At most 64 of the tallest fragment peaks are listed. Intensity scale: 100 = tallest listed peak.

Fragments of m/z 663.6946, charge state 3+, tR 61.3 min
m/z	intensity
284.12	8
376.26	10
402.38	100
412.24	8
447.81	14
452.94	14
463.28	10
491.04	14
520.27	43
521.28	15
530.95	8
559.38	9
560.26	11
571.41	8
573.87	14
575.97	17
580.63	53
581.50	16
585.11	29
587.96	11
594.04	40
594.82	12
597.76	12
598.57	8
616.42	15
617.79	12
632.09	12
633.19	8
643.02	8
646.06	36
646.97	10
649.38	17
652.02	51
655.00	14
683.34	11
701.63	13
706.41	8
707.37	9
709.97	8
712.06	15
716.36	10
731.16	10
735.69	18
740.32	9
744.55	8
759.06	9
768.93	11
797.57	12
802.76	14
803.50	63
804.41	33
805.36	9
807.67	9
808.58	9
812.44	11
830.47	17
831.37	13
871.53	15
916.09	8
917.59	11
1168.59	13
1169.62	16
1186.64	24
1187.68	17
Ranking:
#1 EVDEK(+229.16)PASTPWGSK(+229.16), probability 99%
Mass error: -0.0 ppm
Intensity explained: 47%
Cleavages seen: 9 of 13
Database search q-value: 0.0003
Protein's organism: Homo sapiens
Neutral mass: 1988.062 Da
Order not shown by the fragments: E1-V2, D3-E4, P6-S8
Peak annotations: 402.38: y5²⁺; 803.50: y5; 580.63: y9²⁺; 520.27: y3; 594.04: b9²⁺; 804.41: y5 iso1; 1186.64: b9; 735.69: b11²⁺; 830.47: b5; 1187.68: b9 iso1; 521.28: y3 iso1; 452.94: y6²⁺; 587.96: y12³⁺; 812.44: b5-H2O; 463.28: y2; 376.26: y1; 807.67: b13²⁺; 759.06: y10²⁺; 706.41: y4; 571.41: y9-H2O²⁺

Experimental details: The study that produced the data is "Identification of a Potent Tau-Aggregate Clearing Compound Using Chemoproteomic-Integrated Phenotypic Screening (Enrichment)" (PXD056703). organism=Homo sapiens. Enzyme used for proteolysis: trypsin. The instrument was Orbitrap Fusion Lumos, and the fragmentation method was CID. Low-resolution MS/MS; allow 0.5 m/z on fragment masses.